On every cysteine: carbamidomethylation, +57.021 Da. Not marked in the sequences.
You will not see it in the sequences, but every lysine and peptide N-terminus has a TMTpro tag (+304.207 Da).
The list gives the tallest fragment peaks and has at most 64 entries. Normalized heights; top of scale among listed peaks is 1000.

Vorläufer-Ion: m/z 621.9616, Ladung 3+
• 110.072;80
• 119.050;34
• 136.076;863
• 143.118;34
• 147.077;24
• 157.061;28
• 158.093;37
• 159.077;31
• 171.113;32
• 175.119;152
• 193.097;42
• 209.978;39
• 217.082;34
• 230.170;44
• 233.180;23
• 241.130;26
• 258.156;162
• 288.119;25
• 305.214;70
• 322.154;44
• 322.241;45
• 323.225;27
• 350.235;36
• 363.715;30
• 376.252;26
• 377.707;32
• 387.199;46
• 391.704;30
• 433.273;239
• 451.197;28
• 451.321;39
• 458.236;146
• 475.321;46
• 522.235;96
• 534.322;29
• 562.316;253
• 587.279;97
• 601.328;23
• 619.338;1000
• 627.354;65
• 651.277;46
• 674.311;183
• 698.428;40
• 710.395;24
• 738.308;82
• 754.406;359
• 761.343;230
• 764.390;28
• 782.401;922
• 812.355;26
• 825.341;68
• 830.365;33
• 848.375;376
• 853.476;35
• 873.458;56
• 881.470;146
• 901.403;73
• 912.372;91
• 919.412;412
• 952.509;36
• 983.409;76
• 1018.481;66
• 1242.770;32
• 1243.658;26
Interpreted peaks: y1+ 175.119; y2+ 322.154; y3+ 451.197; y4+ 522.235; y5+ 651.277; y6+ 738.308; y7+ 825.341; y8+ 912.372; y9+ 983.409; b1+ 433.273; b2+ 562.316; b3+ 619.338; b4+ 782.401; b5+ 881.470; b6+ 952.509; y1-NH3+ 158.093; y2-CH4SO+ 258.156; y3-CH4SO+ 387.199; y4-CH4SO+ 458.236; y5-CH4SO+ 587.279; y6-CH4SO+ 674.311; y7-CH4SO+ 761.343; y8-CH4SO+ 848.375; y9-CH4SO+ 919.412; y10-CH4SO+ 1018.481; b3-H2O+ 601.328; b4-H2O+ 764.390; a2+ 534.322; a4+ 754.406; a5+ 853.476; int. VA-CO 143.118; int. AS 159.077; int. VA 171.113; int. SE 217.082; int. SEA 288.119; imm(Y) 136.076; intact tag 305.214
Ranking:
  QEGYVASSSEAEM[Oxidation]R (99%)
PTMs: oxidation on M13
Theoretical neutral mass: 1862.8641 Da
Error: -0.6 ppm
Backbone bonds with an ion: 13 of 13
Protein: Titin (TTN, Q8WZ42)
Protein's organism: Homo sapiens
Measured neutral mass: 1862.863 Da
Order not shown by the fragments: none

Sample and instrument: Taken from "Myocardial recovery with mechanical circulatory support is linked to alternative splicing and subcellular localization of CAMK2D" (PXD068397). Organism of origin: Homo sapiens. Proteins were digested with trypsin. Run on Q Exactive HF-X. Fragment m/z values are singly charged equivalents where a charge could be assigned, and as recorded otherwise.